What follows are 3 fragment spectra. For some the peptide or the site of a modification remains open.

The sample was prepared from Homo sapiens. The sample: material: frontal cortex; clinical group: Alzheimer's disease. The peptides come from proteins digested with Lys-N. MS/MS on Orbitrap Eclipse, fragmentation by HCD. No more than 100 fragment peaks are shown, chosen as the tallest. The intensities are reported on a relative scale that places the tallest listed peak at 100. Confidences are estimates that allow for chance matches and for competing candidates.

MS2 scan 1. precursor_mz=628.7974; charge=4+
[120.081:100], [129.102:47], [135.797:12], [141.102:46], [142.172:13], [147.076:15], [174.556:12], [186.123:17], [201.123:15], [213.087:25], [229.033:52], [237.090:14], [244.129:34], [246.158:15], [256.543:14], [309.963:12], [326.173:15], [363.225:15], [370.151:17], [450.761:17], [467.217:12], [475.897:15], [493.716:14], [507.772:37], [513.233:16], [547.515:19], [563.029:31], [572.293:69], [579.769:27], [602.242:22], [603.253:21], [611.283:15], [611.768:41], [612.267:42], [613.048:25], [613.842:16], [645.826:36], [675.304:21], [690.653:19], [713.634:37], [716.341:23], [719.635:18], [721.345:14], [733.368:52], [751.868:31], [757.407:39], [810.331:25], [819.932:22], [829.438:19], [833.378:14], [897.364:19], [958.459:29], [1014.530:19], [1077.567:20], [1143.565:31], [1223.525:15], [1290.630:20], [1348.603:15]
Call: KLRFPAED(cam)EFPDLSAHNNHM(ox)A [doubtful]; else KLRFPAE(cam)DEFPDLSAHNNHM(ox)A [doubtful]; else K(cam)LRFPAEDEFPDLSAHNNHM(ox)A [doubtful]; else (cam)-KLRFPAEDEFPDLSAHNNHM(ox)A [doubtful]
Peak assignments under the best match: immonium F at 120.081 | y2 at 237.090 | internal-PDL at 326.173 | y6^2 at 370.151 | b8^2 at 507.772 | b9^2 at 572.293 | y11-64^2 at 579.769 | y5 at 602.242 | y11-17^2 at 603.253 | y11^2 at 611.768 | y11^2 13C at 612.267 | b10^2 at 645.826 | b12^2 at 751.868 | y7 at 810.331 | y8 at 897.364 | b8 at 1014.530

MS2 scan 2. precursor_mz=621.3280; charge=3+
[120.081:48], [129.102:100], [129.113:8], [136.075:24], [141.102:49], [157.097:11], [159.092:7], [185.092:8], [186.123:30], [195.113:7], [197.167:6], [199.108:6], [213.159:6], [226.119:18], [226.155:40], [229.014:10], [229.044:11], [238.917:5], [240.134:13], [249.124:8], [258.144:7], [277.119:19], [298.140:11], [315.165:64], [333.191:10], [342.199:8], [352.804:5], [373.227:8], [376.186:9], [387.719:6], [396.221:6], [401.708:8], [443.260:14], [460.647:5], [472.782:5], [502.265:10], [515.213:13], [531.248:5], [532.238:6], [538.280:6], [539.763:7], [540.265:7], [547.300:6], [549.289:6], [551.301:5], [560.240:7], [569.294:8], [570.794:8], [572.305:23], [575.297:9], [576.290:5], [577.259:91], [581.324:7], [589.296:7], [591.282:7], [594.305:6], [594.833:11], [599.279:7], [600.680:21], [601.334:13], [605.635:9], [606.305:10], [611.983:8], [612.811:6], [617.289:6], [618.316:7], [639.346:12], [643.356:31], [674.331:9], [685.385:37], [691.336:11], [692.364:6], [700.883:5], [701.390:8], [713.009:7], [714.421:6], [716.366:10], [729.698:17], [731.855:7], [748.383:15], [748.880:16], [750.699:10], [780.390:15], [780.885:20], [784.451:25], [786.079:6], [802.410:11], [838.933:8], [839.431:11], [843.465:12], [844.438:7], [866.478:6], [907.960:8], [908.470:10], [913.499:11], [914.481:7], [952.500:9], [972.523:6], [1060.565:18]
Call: (cam)-KFEDPKFEVIEKPQA [tentative]; else K(cam)FEDPKFEVIEKPQA [doubtful]
Peak assignments under the best match: immonium F at 120.081 | b1 at 186.123 | y3-17 at 298.140 | y3 at 315.165 | b2 at 333.191 | internal-EVI at 342.199 | internal-FEV at 376.186 | b6^2 at 401.708 | y4 at 443.260 | internal-PKFE at 502.265 | b8-17^2 at 531.248 | b8^2 at 539.763 | b8^2 13C at 540.265 | b4-17 at 560.240 | y5 at 572.305 | b4 at 577.259 | b9^2 at 589.296 | y10^2 at 594.833 | internal-PKFEV at 601.334 | y11^2 at 643.356 | y6 at 685.385 | y12-17^2 at 692.364 | internal-PKFEVI at 714.421 | y7 at 784.451 | b6 at 802.410 | y14^2 at 838.933 | y14^2 13C at 839.431 | y8 at 913.499 | y9 at 1060.565

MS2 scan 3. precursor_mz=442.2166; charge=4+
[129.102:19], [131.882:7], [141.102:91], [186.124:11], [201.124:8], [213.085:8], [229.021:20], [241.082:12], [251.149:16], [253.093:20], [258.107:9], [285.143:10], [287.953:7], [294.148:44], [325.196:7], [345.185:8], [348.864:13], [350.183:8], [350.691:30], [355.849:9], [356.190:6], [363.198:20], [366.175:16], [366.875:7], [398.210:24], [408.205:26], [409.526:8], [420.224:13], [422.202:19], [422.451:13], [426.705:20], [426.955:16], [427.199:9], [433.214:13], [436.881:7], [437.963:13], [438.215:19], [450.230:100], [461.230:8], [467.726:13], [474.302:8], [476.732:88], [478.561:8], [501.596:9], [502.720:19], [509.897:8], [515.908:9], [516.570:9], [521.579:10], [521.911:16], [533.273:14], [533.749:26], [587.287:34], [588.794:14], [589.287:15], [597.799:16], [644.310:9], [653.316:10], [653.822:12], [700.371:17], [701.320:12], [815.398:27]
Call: (cam)-KEEQELHDIHSTRS [doubtful]; else K(cam)EEQELHDIHSTRS [doubtful]; else KE(cam)EQELHDIHSTRS [doubtful]; else KEE(cam)QELHDIHSTRS [doubtful]
Peak assignments under the best match: b1 at 186.124 | internal-LH at 251.149 | internal-HD at 253.093 | internal-EQ at 258.107 | y5-18^2 at 285.143 | y5^2 at 294.148 | y3-18 at 345.185 | y6^2 at 350.691 | y9^3 at 355.849 | y3 at 363.198 | internal-LHD at 366.175 | y7^2 at 408.205 | precursor-17^4 at 437.963 | precursor-17^4 13C at 438.215 | y4 at 450.230 | y8-18^2 at 467.726 | y8^2 at 476.732 | y9^2 at 533.273 | b8^2 at 533.749 | y5 at 587.287 | y10-18^2 at 588.794 | y10-17^2 at 589.287 | y10^2 at 597.799 | y11-17^2 at 653.316 | y11-17^2 13C at 653.822 | y6 at 700.371 | y7 at 815.398